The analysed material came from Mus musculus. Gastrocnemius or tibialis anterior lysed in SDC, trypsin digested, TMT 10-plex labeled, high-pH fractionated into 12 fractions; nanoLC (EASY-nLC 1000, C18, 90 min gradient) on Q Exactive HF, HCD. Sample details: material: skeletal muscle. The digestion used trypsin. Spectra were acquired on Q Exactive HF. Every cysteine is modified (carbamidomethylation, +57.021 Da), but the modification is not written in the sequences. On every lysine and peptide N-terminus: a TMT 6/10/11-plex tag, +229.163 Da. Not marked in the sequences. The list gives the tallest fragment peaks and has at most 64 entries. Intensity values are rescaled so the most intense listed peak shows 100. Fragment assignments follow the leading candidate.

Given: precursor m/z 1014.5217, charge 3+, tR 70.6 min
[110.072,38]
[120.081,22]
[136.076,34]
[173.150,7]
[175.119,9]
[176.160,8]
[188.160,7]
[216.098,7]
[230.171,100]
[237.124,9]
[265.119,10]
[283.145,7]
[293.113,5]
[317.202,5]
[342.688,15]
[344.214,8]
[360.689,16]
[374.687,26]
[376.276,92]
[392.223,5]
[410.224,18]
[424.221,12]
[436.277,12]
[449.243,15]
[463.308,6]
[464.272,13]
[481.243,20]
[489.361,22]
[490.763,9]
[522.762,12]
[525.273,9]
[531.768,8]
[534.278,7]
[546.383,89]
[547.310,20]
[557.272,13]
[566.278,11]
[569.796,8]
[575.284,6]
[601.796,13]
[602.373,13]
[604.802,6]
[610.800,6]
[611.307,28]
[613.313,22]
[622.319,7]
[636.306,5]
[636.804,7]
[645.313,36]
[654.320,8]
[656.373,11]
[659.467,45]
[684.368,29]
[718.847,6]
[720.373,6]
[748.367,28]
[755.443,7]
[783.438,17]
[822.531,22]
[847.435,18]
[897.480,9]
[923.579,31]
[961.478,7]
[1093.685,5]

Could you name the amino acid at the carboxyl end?
The residue is lysine (K).

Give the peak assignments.
376.276 -> y1 +K; 489.361 -> y2 +I; 546.383 -> y3 +G; 659.467 -> y4 +L; 822.531 -> y5 +Y; 923.579 -> y6 +T; 1093.685 -> y8 +GI; 317.202 -> b1 +S; 464.272 -> b2 +F; 611.307 -> b3 +M(+15.99); 748.367 -> b4 +H; 374.687 -> b4^2+; 847.435 -> b5 +V; 424.221 -> b5^2+; 961.478 -> b6 +N; 481.243 -> b6^2+; 531.768 -> b7^2+ +T; 575.284 -> b8^2+ +S; 610.800 -> b9^2+ +A; 654.320 -> b10^2+ +S; 547.310 -> b3-64; 684.368 -> b4-64; 783.438 -> b5-64; 897.480 -> b6-64; 522.762 -> b7-18^2+; 566.278 -> b8-18^2+; 601.796 -> b9-18^2+; 645.313 -> b10-18^2+; 718.847 -> b11-18^2+; 436.277 -> a2; 720.373 -> a4; 216.098 -> internal NT; 237.124 -> internal TY-28; 265.119 -> internal TY; 293.113 -> internal YE; 110.072 -> imm. H; 120.081 -> imm. F; 136.076 -> imm. Y; 230.171 -> intact tag

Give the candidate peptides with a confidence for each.
SFM(+15.99)HVNTSASFYEDSGITYLGIK
Chance of being right: 0.99

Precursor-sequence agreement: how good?
The expected m/z is 1014.5159, making the error +5.8 ppm.

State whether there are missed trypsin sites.
No missed cleavages.